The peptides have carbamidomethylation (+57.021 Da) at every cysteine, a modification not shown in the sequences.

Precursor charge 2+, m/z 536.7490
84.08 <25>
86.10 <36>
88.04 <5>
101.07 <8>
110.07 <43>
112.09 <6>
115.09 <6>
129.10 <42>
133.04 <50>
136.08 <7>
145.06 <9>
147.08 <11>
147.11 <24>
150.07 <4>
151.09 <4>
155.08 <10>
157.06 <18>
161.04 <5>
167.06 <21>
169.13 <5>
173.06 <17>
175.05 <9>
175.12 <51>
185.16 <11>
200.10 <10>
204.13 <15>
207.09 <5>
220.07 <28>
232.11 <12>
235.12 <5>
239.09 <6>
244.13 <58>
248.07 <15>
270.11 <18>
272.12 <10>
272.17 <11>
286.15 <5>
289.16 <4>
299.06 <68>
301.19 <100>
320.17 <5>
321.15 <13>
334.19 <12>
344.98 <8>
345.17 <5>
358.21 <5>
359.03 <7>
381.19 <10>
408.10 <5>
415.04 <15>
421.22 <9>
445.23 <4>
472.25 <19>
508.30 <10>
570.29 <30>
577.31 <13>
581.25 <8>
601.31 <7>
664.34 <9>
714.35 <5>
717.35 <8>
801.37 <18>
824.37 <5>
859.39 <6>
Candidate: DGVSGSPGDPGK
Reliability: 0.99
Mods: none
Theoretical neutral mass: 1071.4833 Da
Mass error: +0.2 ppm
Bond coverage: 7 of 11
Source protein: Collagen alpha-3(VI) chain (COL6A3, A0A8I3Q026)
Protein positions: 2185-2196
Precursor neutral mass: 1071.483 Da
Stretches of unproven order: D1-G2, G5-S6, P7-D9
Explained peaks: 84.08: immonium K-17, 88.04: a1, 129.10: y1-18, 145.06: a2, 147.11: y1, 173.06: b2, 204.13: y2, 244.13: a3, 270.11: PGD internal, 272.12: b3, 301.19: y3, 570.29: y6, 714.35: y8, 801.37: y9

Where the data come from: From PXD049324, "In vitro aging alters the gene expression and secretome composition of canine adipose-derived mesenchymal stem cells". The sample material stems from Canis lupus familiaris. 48 h serum-free DMEM conditioned medium; TCA/deoxycholate precipitation, DTT/IAA, trypsin digestion; EASY-nLC 1200 C18 2 h gradient; Q Exactive Plus DDA top-12. Conditions of this sample: strain: adipose-derived mesenchymal stem cells; material: secretome (conditioned culture medium); health: healthy donor; medium: serum-free DMEM low glucose, 48 h; extract: TCA/deoxycholate protein precipitation, trypsin digest. Cleaved with trypsin. Data acquired on Q Exactive Plus.